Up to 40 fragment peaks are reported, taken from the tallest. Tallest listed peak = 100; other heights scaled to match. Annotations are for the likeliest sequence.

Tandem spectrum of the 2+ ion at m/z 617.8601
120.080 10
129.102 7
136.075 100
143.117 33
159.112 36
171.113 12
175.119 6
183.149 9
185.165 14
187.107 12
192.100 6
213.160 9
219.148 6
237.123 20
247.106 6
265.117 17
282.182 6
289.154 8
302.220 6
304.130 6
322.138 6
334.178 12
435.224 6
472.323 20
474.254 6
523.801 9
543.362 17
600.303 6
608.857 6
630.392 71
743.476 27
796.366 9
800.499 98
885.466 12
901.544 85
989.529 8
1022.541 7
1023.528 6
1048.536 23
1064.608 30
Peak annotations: 302.22: y2, 472.32: y4, 543.36: y5, 630.39: y6, 743.48: y7, 800.50: y8, 901.54: y9, 1064.61: y10, 171.11: b2, 334.18: b3, 435.22: b4, 523.80: y10-H2O^2+, 143.12: a2, 608.86: precursor-H2O^2+, 237.12: internal YT-CO, 247.11: internal YT-H2O, 265.12: internal YT, 304.13: internal YTG-H2O, 322.14: internal YTG, 136.08: Imm-Y
Sequence: GIYTGLSAGLLR(me) (confidence 60%)
Precursor neutral mass: 1233.706 Da

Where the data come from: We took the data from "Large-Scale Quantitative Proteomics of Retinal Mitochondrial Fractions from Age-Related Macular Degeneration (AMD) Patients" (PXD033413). Taxon: Homo sapiens. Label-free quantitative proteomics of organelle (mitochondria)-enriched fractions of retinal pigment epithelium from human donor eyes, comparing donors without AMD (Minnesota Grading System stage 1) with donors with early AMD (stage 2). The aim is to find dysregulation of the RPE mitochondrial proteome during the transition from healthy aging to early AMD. Conditions of this sample: material: retinal pigment epithelium, organelle-enriched fraction; clinical group: no AMD (Minnesota Grading System stage 1). For digestion, trypsin was used. The measurements were made on Orbitrap Fusion Lumos.